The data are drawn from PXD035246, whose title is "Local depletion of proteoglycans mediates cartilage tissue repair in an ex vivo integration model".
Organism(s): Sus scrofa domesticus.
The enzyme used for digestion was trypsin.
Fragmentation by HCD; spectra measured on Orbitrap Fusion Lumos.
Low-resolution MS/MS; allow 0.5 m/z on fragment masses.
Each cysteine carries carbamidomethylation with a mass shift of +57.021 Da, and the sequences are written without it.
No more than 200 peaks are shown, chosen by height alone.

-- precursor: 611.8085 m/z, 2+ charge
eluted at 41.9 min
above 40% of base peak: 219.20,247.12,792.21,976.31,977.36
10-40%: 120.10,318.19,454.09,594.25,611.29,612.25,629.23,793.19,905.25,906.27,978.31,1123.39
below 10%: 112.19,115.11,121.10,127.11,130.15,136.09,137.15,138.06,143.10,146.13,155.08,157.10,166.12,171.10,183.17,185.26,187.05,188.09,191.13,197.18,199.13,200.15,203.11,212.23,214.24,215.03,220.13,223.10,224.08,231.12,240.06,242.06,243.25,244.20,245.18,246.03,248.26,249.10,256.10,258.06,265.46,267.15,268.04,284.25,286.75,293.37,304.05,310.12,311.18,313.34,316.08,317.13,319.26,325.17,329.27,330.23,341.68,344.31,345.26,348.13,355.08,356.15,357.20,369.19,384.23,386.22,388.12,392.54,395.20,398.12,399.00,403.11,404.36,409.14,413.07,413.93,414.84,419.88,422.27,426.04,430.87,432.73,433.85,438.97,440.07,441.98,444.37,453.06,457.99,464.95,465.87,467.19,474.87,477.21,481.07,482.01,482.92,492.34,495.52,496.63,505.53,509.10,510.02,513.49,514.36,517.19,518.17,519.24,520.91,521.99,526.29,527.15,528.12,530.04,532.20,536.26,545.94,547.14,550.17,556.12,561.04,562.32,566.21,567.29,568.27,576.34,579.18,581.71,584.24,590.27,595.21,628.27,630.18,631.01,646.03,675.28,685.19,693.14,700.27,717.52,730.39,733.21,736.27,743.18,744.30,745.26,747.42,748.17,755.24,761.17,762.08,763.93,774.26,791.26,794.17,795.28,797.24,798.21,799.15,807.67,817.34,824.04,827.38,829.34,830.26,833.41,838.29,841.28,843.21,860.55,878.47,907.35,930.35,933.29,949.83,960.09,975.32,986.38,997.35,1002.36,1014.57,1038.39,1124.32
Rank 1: VFALYTDEEK[+8.0142] 99%
Formula: C50[13C]6H83N9[15N]2O19; Calculated monoisotopic mass: 1221.6009 Da; Error: +1.3 ppm; Precursor neutral mass: 1221.602 Da
Labelled peaks: 120.10 imm. F; 155.08 y1; 219.20 a2; 247.12 b2; 318.19 b3; 594.25 b5; 595.21 b5 iso1; 629.23 y5; 630.18 y5 iso1; 774.26 y6-H2O; 792.21 y6; 793.19 y6 iso1; 905.25 y7; 906.27 y7 iso1; 976.31 y8; 977.36 y8 iso1; 1123.39 y9; 1124.32 y9 iso1